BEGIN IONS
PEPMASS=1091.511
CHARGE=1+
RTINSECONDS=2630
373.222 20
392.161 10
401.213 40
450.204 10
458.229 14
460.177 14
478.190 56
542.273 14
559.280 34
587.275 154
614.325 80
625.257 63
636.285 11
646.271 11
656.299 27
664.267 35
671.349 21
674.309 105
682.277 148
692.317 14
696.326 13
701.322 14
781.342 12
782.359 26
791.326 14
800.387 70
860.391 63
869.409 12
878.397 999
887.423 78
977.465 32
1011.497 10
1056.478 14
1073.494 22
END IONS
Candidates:
1. NVPVGFGESW | firm
Chemical formula: C51H70N12O15 | Backbone bonds with an ion: 9 of 9 | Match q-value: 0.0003 | Species: Homo sapiens | Observed mass: 1090.504 Da
Peak identities: 478.190 (y4), 625.257 (y5), 682.277 (y6), 781.342 (y7), 878.397 (y8), 977.465 (y9), 614.325 (b6), 671.349 (b7), 800.387 (b8), 887.423 (b9), 460.177 (y4-H2O), 664.267 (y6-H2O), 860.391 (y8-H2O), 869.409 (b9-H2O), 1073.494 (precursor-H2O), 401.213 (internal PVGF), 458.229 (internal PVGFG), 587.275 (internal PVGFGE)

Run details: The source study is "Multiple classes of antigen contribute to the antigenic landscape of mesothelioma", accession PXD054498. Species sampled: Homo sapiens. Experimental condition: material: pleural effusion cells; clinical group: epithelioid malignant pleural mesothelioma; extract: HLA class I peptides (W6/32 immunoprecipitation). The experiment did not involve protease digestion of the sample. Acquired on Bruker Daltonics timsTOF series.